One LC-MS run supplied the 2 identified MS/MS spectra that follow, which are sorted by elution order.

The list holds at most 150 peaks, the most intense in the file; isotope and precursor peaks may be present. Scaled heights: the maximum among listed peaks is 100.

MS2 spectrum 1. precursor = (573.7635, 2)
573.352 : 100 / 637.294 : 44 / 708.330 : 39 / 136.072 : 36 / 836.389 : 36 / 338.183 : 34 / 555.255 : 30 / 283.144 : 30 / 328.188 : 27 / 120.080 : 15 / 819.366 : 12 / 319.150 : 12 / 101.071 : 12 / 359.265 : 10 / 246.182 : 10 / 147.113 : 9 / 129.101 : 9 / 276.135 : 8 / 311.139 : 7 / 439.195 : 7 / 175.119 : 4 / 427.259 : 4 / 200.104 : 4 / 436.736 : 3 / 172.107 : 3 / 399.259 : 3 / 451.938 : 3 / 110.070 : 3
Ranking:
  YFQAPSDYR: 99%
PTMs: none; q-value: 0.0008
Fragment annotation: immonium Q 101.071, immonium F 120.080, internal-QA-CO 172.107, y1 175.119, internal-QA 200.104, internal-FQ 276.135, a2 283.144, b2 311.139, y5^2 319.150, y2 338.183, b3 439.195, y5 637.294, y6 708.330, y7-NH3 819.366, y7 836.389

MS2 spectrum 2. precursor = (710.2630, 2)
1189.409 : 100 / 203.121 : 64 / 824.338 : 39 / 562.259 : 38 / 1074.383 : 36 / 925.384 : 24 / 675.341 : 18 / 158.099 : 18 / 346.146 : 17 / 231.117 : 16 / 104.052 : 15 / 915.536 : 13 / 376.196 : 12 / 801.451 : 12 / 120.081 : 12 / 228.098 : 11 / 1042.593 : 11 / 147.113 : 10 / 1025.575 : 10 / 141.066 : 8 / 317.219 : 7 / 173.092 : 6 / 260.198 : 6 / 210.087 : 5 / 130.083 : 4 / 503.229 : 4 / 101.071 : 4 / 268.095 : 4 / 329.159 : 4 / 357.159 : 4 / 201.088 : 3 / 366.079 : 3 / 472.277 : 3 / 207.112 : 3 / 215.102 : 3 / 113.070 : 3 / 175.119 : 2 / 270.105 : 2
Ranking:
  MVDC[Methylthio]TC[Methylthio]LGEGSGR: 99%
PTMs: methylthio (MMTS) blocking on C4 and methylthio (MMTS) blocking on C6; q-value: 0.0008
Fragment annotation: immonium M 104.052, y1 175.119, a2 203.121, internal-VD 215.102, b2 231.117, b3 346.146, internal-DC[Methylthio]T 366.079, y4 376.196, y6 562.259, y7 675.341, y8 824.338, y9 925.384, y10 1074.383, y11 1189.409

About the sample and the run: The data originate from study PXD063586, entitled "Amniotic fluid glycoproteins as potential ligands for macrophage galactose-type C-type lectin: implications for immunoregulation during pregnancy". Biological source: Homo sapiens. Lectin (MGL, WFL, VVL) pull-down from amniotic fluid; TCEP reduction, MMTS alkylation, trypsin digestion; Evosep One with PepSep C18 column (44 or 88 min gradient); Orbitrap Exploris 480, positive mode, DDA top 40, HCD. Sample conditions: material: amniotic fluid. Proteins were proteolysed with trypsin. Measurements were performed with Orbitrap Exploris 480 as the instrument.